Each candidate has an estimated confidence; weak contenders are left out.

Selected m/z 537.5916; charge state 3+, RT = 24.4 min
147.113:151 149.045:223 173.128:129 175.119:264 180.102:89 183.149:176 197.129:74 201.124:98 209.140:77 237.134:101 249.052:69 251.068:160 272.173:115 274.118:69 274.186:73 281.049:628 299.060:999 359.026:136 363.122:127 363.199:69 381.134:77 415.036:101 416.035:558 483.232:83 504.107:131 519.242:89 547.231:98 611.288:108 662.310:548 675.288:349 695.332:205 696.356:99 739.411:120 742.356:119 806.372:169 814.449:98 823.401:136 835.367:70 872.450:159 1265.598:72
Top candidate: RM[Oxidation]QDQLQAQDFSK (90%)
Mods: oxidation on M2 | Molecular formula: C66H107N21O24S | Intensity explained: 20% | Bonds covered: 5 of 12 | Observed mass: 1609.753 Da
What each peak is:
147.113 151 y1
149.045 223 ?
173.128 129 ?
175.119 264 ?
180.102 89 ?
183.149 176 ?
197.129 74 ?
201.124 98 ?
209.140 77 ?
237.134 101 ?
249.052 69 ?
251.068 160 ?
272.173 115 ?
274.118 69 b4^2
274.186 73 ?
281.049 628 ?
299.060 999 ?
359.026 136 ?
363.122 127 ?
363.199 69 y3-H2O
381.134 77 ?
415.036 101 ?
416.035 558 ?
483.232 83 b4-CH4SO
504.107 131 ?
519.242 89 ?
547.231 98 b4
611.288 108 b5-CH4SO
662.310 548 ?
675.288 349 b5
695.332 205 y6
696.356 99 ?
739.411 120 ?
742.356 119 ?
806.372 169 y7-NH3
814.449 98 ?
823.401 136 y7
835.367 70 ?
872.450 159 ?
1265.598 72 ?

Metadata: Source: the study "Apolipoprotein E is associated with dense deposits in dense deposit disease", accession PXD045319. Taxonomy: Homo sapiens. The sample: material: laser-microdissected glomeruli (FFPE kidney biopsy); clinical group: C3 glomerulonephritis. The protease here was trypsin.